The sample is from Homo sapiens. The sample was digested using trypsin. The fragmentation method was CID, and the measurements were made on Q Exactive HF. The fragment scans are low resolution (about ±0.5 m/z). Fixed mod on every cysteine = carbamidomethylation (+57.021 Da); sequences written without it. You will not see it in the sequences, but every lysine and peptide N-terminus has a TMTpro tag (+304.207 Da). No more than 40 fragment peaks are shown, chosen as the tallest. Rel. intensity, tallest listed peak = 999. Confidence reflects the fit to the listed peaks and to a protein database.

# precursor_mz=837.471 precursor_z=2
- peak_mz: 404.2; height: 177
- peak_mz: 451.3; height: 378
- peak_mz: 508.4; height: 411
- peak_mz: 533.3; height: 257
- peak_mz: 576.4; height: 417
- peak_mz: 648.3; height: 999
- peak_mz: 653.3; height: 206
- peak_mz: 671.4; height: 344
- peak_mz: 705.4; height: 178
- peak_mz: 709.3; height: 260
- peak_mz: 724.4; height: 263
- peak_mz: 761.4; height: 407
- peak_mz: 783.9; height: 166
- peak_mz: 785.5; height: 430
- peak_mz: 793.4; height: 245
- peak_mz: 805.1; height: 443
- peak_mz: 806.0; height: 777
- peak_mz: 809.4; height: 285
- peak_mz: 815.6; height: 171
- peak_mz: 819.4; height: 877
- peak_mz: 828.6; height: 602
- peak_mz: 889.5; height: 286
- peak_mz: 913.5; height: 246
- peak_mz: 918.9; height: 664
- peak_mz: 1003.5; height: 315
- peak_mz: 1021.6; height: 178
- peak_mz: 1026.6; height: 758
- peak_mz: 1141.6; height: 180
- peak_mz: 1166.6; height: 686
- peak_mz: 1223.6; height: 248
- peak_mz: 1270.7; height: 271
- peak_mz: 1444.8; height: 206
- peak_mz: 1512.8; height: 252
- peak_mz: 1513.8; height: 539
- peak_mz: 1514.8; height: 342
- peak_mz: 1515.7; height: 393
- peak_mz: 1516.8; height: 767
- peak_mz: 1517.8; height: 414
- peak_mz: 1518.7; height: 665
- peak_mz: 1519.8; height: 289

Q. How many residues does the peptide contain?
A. 9 residues in total.

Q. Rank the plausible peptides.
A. SFNALQEEK 95%

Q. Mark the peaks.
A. 828.6 (p-H2O 2+), 451.3 (y1), 809.4 (a5), 724.4 (b4), 709.3 (y3), 1223.6 (b8), 653.3 (b3), 1021.6 (y6)